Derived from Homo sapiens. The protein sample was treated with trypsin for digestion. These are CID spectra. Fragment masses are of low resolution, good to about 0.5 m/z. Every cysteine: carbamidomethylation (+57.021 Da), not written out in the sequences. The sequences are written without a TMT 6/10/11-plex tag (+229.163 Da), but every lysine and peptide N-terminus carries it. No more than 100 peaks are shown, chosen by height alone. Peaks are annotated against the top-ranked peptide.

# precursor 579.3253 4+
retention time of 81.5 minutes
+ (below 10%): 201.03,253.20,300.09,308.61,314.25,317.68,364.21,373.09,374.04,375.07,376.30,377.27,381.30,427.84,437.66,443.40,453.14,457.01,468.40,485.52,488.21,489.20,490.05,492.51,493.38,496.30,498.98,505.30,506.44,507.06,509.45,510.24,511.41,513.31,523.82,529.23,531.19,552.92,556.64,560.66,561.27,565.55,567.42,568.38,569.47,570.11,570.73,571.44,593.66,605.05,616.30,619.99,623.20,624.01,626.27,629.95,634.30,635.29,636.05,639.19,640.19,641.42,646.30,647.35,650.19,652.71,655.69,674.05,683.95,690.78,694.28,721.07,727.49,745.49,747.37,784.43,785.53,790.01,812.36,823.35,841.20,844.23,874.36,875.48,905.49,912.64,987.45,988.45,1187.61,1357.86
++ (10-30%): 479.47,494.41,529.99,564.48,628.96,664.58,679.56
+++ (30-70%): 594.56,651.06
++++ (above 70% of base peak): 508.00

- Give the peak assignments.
  376.30	y1
505.30	y2
634.30	y3
317.68	y3^2
479.47	y6^2
508.00	y7^2
564.48	y8^2
628.96	y9^2
664.58	y10^2
721.07	y11^2
785.53	y12^2
745.49	b5
874.36	b6
437.66	b6^2
494.41	b7^2
529.99	b8^2
594.56	b9^2
651.06	b10^2
679.56	b11^2
841.20	b14^2
377.27	y1 M+1
506.44	y2 M+1
635.29	y3 M+1
875.48	b6 M+1

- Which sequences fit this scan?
  EADTVELAELGPLLEEK, very strong